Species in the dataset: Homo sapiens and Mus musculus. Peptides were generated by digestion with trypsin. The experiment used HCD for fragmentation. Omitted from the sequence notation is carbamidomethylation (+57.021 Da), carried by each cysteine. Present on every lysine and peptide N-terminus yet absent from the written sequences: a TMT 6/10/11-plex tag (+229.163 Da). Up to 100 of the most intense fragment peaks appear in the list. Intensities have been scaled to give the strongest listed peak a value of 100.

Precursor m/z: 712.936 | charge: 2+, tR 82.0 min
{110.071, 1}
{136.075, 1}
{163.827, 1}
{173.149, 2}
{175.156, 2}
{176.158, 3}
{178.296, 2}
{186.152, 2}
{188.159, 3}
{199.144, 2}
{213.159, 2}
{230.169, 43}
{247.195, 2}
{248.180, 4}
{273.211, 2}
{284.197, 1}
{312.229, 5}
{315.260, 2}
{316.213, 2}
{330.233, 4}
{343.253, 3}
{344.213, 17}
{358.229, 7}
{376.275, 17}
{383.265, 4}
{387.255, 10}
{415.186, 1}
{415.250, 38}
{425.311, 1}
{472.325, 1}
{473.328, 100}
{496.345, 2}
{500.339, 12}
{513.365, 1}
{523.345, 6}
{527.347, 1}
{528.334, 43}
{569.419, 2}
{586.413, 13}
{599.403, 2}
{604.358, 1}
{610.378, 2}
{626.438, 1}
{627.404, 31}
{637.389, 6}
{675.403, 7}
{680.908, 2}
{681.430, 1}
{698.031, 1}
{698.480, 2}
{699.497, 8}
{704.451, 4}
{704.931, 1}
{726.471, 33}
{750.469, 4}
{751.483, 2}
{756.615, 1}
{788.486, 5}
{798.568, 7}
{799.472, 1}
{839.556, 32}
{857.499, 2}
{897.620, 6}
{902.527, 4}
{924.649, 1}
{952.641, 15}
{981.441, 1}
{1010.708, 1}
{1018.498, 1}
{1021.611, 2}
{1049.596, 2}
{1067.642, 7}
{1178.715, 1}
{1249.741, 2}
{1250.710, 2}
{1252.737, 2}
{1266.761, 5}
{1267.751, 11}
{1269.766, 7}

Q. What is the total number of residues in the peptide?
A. Residues: 8.

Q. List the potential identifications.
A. {"QGIFLNFK": "99%"}

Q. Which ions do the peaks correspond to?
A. {"tag ion": 230.169, "a(1)": 330.233, "b(1)": 358.229, "y(1)": 376.275, "a(2)": 387.255, "b(2)": 415.250, "a(3)": 500.339, "y(2)": 523.345, "b(3)": 528.334, "y(3)": 637.389, "b(4)": 675.403, "y(4)": 750.469, "b(5)": 788.486, "b(6)": 902.527, "b(7)": 1049.596, "y(7)": 1067.642}

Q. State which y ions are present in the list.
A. y1, y2, y3, y4 and y7.

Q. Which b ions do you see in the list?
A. b1, b2, b3, b4, b5, b6 and b7.

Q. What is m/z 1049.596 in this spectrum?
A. m/z 1049.596 corresponds to b(7), i.e. the first 7 residues (QGIFLNF), charge 1+.